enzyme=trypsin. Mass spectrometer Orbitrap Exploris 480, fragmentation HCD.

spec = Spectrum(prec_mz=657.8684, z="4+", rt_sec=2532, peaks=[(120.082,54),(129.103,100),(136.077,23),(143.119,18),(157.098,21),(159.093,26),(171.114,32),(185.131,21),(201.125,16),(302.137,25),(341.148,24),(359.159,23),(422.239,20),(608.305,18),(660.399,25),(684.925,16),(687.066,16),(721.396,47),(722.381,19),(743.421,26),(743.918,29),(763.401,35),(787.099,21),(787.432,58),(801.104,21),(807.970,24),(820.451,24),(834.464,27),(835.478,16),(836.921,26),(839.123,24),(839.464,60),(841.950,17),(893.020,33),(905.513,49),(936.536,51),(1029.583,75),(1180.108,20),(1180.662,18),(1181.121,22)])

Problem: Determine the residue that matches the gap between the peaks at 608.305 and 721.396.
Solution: The peaks are 113.091 apart, matching leucine or isoleucine (L/I) with residue mass 113.084.

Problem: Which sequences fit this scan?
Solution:
1) IGVSDVWSGLKPQDKLAILADFQK | 99%

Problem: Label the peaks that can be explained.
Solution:
120.082: imm(F)
129.103: y1-H2O
143.119: a2
157.098: int. GV
159.093: imm(W)
171.114: b2
185.131: int. LA
302.137: int. VSD
341.148: int. PQD
359.159: int. GVSD
422.239: y3
608.305: y5
721.396: y6
743.918: y13^2
787.099: y21^3
807.970: y14^2
834.464: y7
839.123: y23^3
839.464: y23^3 iso1
893.020: y16^2
905.513: y8
936.536: y17^2
1029.583: y18^2

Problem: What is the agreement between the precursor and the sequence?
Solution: The computed m/z is 657.8653; the error is therefore +4.6 ppm.